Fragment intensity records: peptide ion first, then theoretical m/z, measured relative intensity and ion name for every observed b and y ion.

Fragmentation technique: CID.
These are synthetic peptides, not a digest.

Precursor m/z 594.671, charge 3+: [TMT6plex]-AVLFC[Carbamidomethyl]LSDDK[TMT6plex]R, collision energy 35
175.119	2	y1
266.692	100	y2²⁺
301.207	6	b1
324.206	32	y3²⁺
381.719	2	y4²⁺
400.276	8	b2
425.235	1	y5²⁺
513.360	15	b3
532.377	10	y2
561.792	3	y7²⁺
635.327	3	y8²⁺
647.404	3	y3
660.428	12	b4
691.869	8	y9²⁺
741.403	8	y10²⁺
804.447	12	b10²⁺
820.459	8	b5
849.463	2	y5
933.543	3	b6
1020.575	2	b7
1122.578	1	y7
1135.602	11	b8
1250.629	28	b9

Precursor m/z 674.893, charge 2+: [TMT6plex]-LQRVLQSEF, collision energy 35
343.254	6	b1
363.745	3	b4²⁺
420.287	5	b5²⁺
471.313	5	b2
484.316	25	b6²⁺
510.219	6	y4
527.832	12	b7²⁺
592.353	100	b8²⁺
623.304	1	y5
627.414	5	b3
726.482	4	b4
839.566	11	b5
878.473	4	y7
967.625	11	b6
1006.532	10	y8
1054.657	3	b7
1183.700	2	b8

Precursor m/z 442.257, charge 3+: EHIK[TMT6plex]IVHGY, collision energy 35
182.081	6	y1
239.103	13	y2
267.109	8	b2
294.661	1	y5²⁺
369.229	9	b4²⁺
376.162	21	y3
380.193	7	b3
425.771	11	b5²⁺
473.290	100	y6²⁺
475.230	38	y4
529.832	49	y7²⁺
543.835	15	b7²⁺
572.345	16	b8²⁺
588.314	28	y5

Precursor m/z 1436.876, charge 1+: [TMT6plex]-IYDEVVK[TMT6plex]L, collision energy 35
489.360	10	y2
506.318	2	b2
588.428	10	y3
621.345	27	b3
687.497	8	y4
750.387	25	b4
816.539	29	y5
849.456	32	b5
931.566	6	y6
948.524	36	b6
1094.630	17	y7
1305.782	100	b7

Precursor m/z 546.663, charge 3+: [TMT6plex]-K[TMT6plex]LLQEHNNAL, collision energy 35
407.302	9	b3²⁺
469.738	100	y8²⁺
471.331	18	b4²⁺
526.280	36	y9²⁺
535.852	82	b5²⁺
604.382	82	b6²⁺
661.403	36	b7²⁺
718.425	18	b8²⁺

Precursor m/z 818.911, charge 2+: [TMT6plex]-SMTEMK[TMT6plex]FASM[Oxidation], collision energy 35
317.202	7	b1
448.243	7	b2
471.191	2	y4
549.290	6	b3
583.819	27	b6²⁺
657.354	53	b7²⁺
660.814	2	y9²⁺
678.333	36	b4
692.872	93	b8²⁺
736.388	93	b9²⁺
809.373	100	b5
828.449	4	y5
959.489	16	y6
1088.532	6	y7
1166.631	7	b6
1189.579	7	y8
1313.700	4	b7
1320.620	5	y9
1384.737	3	b8
1471.769	1	b9

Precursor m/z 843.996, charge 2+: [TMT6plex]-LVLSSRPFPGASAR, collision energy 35
343.254	29	b1
401.714	4	y8²⁺
404.225	6	y4
442.323	37	b2
491.816	6	b7²⁺
523.281	2	y10²⁺
555.407	27	b3
558.299	18	y6
566.797	4	y11²⁺
613.877	4	b9²⁺
623.339	4	y12²⁺
642.439	27	b4
672.873	14	y13²⁺
677.906	6	b11²⁺
705.368	6	y7
721.422	14	b12²⁺
729.471	14	b5
756.940	53	b13²⁺
802.421	100	y8
885.572	35	b6
958.522	4	y9
982.625	2	b7
1045.554	6	y10
1129.693	14	b8
1132.586	6	y11
1226.746	2	b9
1245.670	4	y12
1283.767	2	b10
1344.738	10	y13
1354.804	2	b11
1441.836	6	b12
1512.874	53	b13

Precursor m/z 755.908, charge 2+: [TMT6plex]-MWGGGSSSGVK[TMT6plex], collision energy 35
361.211	55	b1
376.276	65	y1
475.344	10	y2
532.366	22	y3
547.290	46	b2
575.806	5	y10²⁺
604.311	23	b3
619.398	22	y4
661.333	17	b4
706.430	29	y5
718.354	16	b5
793.462	15	y6
805.386	15	b6
850.483	18	y7
892.418	12	b7
907.505	31	y8
964.526	100	y9
979.451	13	b8
1036.472	22	b9
1135.540	46	b10
1150.605	93	y10

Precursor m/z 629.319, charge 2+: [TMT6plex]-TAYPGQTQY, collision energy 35
310.140	4	y2
402.255	7	b2
411.187	12	y3
539.246	53	y4
565.318	100	b3
596.267	2	y5
693.320	80	y6
719.393	2	b5
847.451	31	b6
856.384	9	y7
948.499	16	b7
1076.557	2	b8

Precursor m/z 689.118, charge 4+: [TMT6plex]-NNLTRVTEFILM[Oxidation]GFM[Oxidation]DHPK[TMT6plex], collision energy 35
305.697	8	y3²⁺
376.276	15	y1
473.328	69	y2
579.327	8	b8²⁺
610.387	8	y3
652.862	38	b9²⁺
668.833	100	y9²⁺
672.388	15	b4
709.404	23	b10²⁺
761.048	15	b17³⁺
765.946	23	b11²⁺
839.463	15	b12²⁺
867.974	8	b13²⁺
927.557	8	b6
1041.539	8	y15²⁺
1072.540	15	b16²⁺